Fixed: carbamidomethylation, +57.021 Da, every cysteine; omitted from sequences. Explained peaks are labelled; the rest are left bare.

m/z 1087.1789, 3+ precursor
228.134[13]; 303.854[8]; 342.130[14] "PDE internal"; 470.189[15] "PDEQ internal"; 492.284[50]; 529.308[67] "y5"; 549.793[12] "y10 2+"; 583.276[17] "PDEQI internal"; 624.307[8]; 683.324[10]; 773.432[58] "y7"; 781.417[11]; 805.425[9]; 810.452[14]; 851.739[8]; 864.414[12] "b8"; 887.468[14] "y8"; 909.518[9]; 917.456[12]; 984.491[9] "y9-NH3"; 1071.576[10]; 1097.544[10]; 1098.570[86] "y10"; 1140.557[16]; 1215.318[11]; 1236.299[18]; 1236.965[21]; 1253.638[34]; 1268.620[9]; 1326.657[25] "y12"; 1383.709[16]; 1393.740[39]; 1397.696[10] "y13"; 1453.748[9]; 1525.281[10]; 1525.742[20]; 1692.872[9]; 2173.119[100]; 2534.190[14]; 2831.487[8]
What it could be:
- (-17.03)-QGIPDEQIVVM(+15.99)M(+15.99)YDDIANNPNNPFPGSIR: 90%
Calculated mass: 3258.4962 Da
Precursor error: +5.7 ppm
Intensity explained: 40%
Backbone bonds with an ion: 7 of 28
Measured neutral mass: 3258.515 Da
Order not fixed by the main ion series: Q1-I8, V9-I16, P20-N21, P23-F24, P25-R29

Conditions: Taxon: Danio rerio. The proteins were cleaved with trypsin. Data acquired on Q Exactive HF. These are deconvoluted peaks, so an ion of higher charge, the precursor included, can appear at its 1+ m/z.